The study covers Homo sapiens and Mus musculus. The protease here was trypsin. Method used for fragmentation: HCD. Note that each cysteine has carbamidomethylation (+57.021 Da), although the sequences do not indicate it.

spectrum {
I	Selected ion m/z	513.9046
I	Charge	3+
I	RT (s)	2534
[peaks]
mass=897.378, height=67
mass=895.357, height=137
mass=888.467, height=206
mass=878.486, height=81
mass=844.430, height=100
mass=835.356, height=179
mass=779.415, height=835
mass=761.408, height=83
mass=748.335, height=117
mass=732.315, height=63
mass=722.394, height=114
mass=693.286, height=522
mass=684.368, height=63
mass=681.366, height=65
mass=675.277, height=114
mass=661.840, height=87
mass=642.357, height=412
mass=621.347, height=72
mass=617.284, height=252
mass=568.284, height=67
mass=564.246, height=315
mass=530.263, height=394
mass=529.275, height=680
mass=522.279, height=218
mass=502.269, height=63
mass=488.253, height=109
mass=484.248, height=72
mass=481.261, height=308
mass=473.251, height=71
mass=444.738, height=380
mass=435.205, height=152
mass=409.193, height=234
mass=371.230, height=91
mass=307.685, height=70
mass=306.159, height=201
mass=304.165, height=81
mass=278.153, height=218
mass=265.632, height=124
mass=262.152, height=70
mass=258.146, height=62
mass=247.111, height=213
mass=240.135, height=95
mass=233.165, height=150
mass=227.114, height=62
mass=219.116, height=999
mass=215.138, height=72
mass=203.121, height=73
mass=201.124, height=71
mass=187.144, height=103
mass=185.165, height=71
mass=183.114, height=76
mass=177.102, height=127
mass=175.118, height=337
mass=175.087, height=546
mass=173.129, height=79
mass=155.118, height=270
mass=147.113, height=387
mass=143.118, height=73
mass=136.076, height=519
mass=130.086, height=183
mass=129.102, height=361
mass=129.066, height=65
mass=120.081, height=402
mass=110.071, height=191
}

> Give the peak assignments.
120.081 F immonium
530.263 y4
175.118 y1
617.284 y5
835.356 y7
233.165 a2
265.632 y4(2+)
748.335 y6
304.165 y2

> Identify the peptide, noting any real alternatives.
- FLEESVSMSPEER, confident
Probable second peptide in the scan: M(ox)VGTVIMMK, 2+, precursor 513.26. Ions: y1 147.113, b2 247.111, y2 278.153, y3 409.193, y4 522.279, y5 621.347, y6 722.394, y7 779.415, y8 878.486